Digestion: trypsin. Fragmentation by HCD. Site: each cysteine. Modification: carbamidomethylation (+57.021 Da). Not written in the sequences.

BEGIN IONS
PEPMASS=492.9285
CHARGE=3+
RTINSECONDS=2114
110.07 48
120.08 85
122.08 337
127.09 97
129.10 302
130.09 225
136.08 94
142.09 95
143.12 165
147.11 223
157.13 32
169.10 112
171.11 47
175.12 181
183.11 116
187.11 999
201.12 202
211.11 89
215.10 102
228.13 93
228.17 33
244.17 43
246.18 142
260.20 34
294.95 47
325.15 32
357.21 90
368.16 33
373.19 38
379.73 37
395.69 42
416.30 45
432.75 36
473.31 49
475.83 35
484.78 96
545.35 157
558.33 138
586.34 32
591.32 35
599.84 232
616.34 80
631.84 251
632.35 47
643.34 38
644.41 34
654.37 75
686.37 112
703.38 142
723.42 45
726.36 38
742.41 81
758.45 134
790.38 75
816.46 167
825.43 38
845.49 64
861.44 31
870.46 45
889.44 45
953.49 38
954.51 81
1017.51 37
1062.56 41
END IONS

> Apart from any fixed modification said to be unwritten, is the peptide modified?
Yes; oxidation on M3.

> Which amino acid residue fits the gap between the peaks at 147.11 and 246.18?
Observed 99.07, residue mass 99.07, matched to valine (V).

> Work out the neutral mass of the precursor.
1475.764 Da [(m/z − 1.00728) × 3].

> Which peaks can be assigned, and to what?
y1 +K: 147.11
y2 +V: 246.18
y4 +VQ: 473.31
y7 +PFQ: 845.49
y9^2 +NR: 558.33
y10^2 +M(ox): 631.84
b2 +DV: 215.10
y1-18: 129.10
y1-17: 130.09
y2-18: 228.17
y3-17: 357.21
y10-64^2: 599.84
a2: 187.11
int PFQ: 373.19
imm(F): 120.08

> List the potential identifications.
* DVM(ox)NRPFQVQVK | 0.99

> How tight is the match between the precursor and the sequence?
The m/z should be 492.9258 in theory, so the error is +5.5 ppm.

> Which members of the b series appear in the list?
b2.

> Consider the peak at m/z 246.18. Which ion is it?
mz=246.18; ion=y2; description=the last 2 residues (VK), charge 1+